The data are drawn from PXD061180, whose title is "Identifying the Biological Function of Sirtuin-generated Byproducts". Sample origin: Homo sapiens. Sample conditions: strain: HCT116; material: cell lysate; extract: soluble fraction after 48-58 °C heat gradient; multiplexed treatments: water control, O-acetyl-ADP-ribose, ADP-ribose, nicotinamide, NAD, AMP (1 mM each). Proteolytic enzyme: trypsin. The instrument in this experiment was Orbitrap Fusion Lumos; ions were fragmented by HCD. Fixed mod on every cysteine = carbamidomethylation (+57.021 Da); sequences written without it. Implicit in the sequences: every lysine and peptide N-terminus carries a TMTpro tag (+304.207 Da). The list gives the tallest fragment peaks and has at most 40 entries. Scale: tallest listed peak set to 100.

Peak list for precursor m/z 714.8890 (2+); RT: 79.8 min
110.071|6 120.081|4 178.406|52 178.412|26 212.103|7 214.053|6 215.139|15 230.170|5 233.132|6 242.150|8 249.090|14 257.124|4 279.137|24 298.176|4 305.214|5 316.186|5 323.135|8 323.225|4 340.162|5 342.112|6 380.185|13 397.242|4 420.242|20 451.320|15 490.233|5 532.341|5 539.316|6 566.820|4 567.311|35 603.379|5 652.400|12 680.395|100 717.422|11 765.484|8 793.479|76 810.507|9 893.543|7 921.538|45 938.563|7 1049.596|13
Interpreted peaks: imm. F at 120.081 | y2-CH4SO at 215.139 | int(LQ) at 242.150 | int(TM(ox)) at 249.090 | int(QQ) at 257.124 | y2 at 279.137 | cleaved tag at 305.214 | y3-CH4SO at 316.186 | y3 at 380.185 | b1 at 420.242 | y4-H2O at 490.233 | a2 at 539.316 | b2 at 567.311 | a3 at 652.400 | b3 at 680.395 | a4 at 765.484 | b4 at 793.479 | a5 at 893.543 | b5 at 921.538 | b6 at 1049.596
Interpretation: DFLLQQTM(ox)L - 0.99
Elemental formula: C58[13C]7H106N12[15N]2O19S; Error: -1.4 ppm; Cleavages seen: 7 of 8; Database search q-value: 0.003; Protein: Lactoylglutathione lyase (GLO1, Q04760); Cleavage: one end was not made by the enzyme; Residues whose order the peaks leave open: M8-L9